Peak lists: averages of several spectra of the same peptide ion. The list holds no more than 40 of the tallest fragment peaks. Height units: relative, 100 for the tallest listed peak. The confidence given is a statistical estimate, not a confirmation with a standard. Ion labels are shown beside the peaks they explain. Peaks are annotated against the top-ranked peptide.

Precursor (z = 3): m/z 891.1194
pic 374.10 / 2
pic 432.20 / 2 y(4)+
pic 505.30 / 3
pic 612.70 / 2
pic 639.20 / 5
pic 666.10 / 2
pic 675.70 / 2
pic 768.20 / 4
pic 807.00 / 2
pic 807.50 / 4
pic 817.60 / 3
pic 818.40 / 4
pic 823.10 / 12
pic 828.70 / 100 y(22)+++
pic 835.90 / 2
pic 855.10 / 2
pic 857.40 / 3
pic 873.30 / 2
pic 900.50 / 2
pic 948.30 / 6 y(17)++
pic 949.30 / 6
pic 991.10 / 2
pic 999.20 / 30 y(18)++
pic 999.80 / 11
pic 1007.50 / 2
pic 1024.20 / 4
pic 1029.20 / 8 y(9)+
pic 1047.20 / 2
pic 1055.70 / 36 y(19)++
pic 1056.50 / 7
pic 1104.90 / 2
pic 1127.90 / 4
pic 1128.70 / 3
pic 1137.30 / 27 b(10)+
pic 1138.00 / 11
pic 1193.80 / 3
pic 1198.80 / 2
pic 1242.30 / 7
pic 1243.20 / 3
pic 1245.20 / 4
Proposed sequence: TSPLYLTM(+15.99)DVGFSTIEAFLHGVTR
Match probability: 0.99
Close rivals: nothing close
Mods: oxidation on M8
Share of listed intensity explained: 61%
Bond coverage: 7 of 23
From protein: Uncharacterized protein C328.01c (SPAC328.01c, O14116)
Species: Schizosaccharomyces pombe
Order taken from the database: T1-S2, P3-Y5, M8-V10, G11-I15, E16-H20, G21-R24

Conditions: Sample: Schizosaccharomyces pombe. Frag. method: CID. Fragment tolerance: 0.5 m/z.